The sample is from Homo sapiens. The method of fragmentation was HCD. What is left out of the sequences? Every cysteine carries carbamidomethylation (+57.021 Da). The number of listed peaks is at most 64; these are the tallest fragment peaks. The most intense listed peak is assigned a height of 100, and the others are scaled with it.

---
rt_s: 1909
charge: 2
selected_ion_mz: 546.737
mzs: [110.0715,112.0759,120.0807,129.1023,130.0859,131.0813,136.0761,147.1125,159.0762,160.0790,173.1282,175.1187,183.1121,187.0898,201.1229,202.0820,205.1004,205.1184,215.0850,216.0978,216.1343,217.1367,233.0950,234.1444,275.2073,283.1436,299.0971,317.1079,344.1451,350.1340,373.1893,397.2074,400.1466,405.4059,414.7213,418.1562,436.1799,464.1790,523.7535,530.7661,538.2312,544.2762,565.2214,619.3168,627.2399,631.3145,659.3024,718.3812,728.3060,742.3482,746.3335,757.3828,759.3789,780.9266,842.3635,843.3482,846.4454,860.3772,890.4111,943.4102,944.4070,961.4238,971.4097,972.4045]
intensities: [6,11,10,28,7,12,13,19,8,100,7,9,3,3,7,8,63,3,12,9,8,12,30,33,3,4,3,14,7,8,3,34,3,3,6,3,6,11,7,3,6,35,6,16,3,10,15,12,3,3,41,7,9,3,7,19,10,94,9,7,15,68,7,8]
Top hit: MTNSDFYSK - very strong, 99%
Modifications: none | Share of listed intensity explained: 64% | Bond coverage: 8 of 8 | Organism: Homo sapiens
Fragment matches: 860.38 y7; 961.42 y8; 205.10 a2; 746.33 y6; 544.28 y4; 397.21 y3; 234.14 y2; 233.10 b2; 129.10 y1-H2O; 843.35 y7-NH3; 147.11 y1; 659.30 y5; 944.41 y8-NH3; 317.11 internal NSD; 136.08 Imm-Y; 215.09 b2-H2O; 464.18 internal NSDF; 120.08 Imm-F; 216.10 internal TN; 216.13 y2-H2O; 350.13 internal SDF; 202.08 internal NS; 130.09 y1-NH3; 842.36 y7-H2O; 943.41 y8-H2O; 418.16 internal TNSD; 299.10 internal NSD-H2O